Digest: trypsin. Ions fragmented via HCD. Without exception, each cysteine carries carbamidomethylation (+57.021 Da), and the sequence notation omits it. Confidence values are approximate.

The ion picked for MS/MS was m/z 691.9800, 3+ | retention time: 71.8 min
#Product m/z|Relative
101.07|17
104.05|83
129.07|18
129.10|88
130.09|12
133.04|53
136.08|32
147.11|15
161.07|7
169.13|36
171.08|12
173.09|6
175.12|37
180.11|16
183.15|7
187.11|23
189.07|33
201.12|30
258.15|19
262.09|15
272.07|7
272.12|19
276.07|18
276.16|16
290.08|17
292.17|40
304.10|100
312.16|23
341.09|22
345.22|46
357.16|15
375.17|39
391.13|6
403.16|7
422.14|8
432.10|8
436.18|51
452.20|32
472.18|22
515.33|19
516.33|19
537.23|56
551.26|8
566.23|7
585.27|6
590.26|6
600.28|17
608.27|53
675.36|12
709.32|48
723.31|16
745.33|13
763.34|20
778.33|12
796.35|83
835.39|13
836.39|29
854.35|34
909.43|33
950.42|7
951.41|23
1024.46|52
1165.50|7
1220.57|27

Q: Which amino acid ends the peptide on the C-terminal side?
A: K (lysine).

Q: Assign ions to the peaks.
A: y1 +K at 147.11, y2 +E at 276.16, y3 +C at 436.18, y4 +T at 537.23, y5 +A at 608.27, y6 +T at 709.32, y7 +S at 796.35, y8 +L at 909.43, y9 +D at 1024.46, y11 +PV at 1220.57, y14^2 +YKC at 836.39, b2 +MG at 189.07, b3 +D at 304.10, b4 +V at 403.16, b5 +Y at 566.23, b7 +KC at 854.35, b8 +P at 951.41, b10 +VD at 1165.50, y1-H2O at 129.10, y1-NH3 at 130.09, y2-H2O at 258.15, y5-H2O at 590.26, y7-H2O at 778.33, a2 at 161.07, a4 at 375.17, internal-TA at 173.09, internal-LS at 201.12, internal-TC at 262.09, internal-CE-H2O at 272.07, internal-GDV at 272.12, internal-CE at 290.08, internal-YK at 292.17, internal-PVD at 312.16, internal-CPV at 357.16, internal-TCE at 391.13, internal-YKC at 452.20, internal-CPVD at 472.18, internal-VYKC at 551.26, imm. M at 104.05, imm. C(cam) at 133.04, imm. Y at 136.08

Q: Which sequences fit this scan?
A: {"MGDVYKCPVDLSTATCEK": "high, 99%"}

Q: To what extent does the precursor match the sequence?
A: Error in ppm: -1.7 (calculated m/z 691.9812).

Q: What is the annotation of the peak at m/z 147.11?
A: m/z 147.11 is due to y1, that is, the last residue (K), charge 1+.

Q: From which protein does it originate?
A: Integrin alpha-2 (ITGA2, P17301), residues 77 to 94.

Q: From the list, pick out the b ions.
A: b2, b3, b4, b5, b7, b8 and b10.